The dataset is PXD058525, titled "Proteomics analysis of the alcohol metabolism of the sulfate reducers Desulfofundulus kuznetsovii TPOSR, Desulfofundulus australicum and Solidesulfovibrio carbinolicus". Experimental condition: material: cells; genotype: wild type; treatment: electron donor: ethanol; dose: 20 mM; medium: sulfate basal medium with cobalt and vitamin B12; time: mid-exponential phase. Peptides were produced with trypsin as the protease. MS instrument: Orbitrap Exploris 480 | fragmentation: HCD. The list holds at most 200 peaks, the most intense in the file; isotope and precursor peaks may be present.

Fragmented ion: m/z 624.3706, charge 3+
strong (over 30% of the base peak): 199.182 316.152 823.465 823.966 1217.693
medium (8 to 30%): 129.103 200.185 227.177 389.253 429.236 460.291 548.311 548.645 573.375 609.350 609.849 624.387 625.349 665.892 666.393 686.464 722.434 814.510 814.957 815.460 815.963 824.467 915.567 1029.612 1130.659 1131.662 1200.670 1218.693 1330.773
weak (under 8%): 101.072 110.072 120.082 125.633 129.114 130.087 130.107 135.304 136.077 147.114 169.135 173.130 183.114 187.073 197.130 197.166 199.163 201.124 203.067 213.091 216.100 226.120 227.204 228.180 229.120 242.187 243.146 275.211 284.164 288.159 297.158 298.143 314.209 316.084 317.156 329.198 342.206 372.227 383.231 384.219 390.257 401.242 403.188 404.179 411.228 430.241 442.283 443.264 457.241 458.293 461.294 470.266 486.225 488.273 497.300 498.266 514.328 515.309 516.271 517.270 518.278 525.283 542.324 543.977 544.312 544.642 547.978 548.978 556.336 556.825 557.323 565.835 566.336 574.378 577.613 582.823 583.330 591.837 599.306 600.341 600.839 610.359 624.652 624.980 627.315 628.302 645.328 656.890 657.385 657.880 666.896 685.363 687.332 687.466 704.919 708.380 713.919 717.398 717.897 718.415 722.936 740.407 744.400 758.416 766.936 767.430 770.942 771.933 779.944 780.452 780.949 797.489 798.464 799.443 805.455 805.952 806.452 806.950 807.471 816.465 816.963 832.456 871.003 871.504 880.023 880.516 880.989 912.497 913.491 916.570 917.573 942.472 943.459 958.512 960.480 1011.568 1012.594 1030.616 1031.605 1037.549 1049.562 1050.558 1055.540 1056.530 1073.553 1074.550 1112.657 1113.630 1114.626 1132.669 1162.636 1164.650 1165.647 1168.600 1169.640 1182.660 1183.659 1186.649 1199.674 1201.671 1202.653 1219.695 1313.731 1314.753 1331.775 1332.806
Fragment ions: y3 = 329.198 | y6 = 685.363 | y7 = 798.464 | y8 = 912.497 | y9 = 1049.562 | y9^2+ = 525.283 | y10 = 1162.636 | y13^2+ = 717.398 | y14^2+ = 766.936 | y15^2+ = 815.460 | y15^3+ = 543.977 | b2 = 242.187 | y9-18^2+ = 516.271 | y14-17^2+ = 758.416 | H immonium = 110.072 | R immonium = 129.114 | y15^3+ isotope = 544.312 | y15^3+ 2nd isotope = 544.642 | y13^2+ isotope = 717.897 | y15^2+ isotope = 815.963 | y15^2+ 2nd isotope = 816.465 | y15^2+ 3rd isotope = 816.963 | y9 isotope = 1050.558
Interpretation: KIPVGTLLHNIELNPGR
P(correct): 0.90
Elemental formula: C84H143N25O23; Monoisotopic mass: 1870.0789 Da; Precursor error: +5.9 ppm; Bond coverage: 9 of 16; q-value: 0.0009; From protein: Large ribosomal subunit protein uL2 (rplB, A0A4P6HQK7); Order not shown by the fragments: K1-I2, G5-L7, E12-N14, P15-R17